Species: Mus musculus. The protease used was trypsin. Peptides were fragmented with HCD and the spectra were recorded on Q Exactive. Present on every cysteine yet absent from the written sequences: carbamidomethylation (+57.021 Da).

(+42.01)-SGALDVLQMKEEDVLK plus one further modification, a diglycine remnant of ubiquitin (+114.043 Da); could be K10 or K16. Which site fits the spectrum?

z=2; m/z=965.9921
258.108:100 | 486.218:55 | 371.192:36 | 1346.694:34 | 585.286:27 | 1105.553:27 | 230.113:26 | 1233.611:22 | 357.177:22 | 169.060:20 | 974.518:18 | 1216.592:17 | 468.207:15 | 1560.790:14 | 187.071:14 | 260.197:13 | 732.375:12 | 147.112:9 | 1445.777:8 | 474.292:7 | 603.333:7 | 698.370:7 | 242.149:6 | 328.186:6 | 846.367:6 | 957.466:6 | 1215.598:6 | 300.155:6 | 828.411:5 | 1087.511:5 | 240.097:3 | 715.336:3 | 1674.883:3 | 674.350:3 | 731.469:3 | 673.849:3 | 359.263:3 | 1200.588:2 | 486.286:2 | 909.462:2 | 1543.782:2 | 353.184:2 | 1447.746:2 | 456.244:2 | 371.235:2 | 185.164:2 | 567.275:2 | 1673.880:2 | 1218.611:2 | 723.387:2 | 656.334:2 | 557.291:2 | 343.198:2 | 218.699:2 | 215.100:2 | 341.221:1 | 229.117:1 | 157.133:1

Looking at y1 at 147.112, y2 at 260.197 and y6 at 732.375, the match is with K10, not with K16. It is on K10, making the peptide (+42.01)-SGALDVLQMK(+114.04)EEDVLK.

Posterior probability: 0.99
Annotation:
y1 147.112
b2-H2O 169.060
b2 187.071
internal DV 215.100
internal LD 229.117
a3 230.113
b3-H2O 240.097
internal LQ 242.149
b3 258.108
y2 260.197
internal ALD 300.155
internal LDV 328.186
a4 343.198
b4-H2O 353.184
internal GALD 357.177
y3 359.263
b4 371.192
internal DVLQ 456.244
b5-H2O 468.207
y4 474.292
b5 486.218
a6 557.291
b6-H2O 567.275
b6 585.286
y5 603.333
y10(2+) 673.849
y10(2+) 13C 674.350
b7 698.370
y11(2+) 723.387
y6 732.375
b9 957.466
y7 974.518
y8 1105.553
y9-H2O 1215.598
y9-NH3 1216.592
y9 1233.611
y10 1346.694
y11 1445.777
y12 1560.790
y13 1673.880
y13 13C 1674.883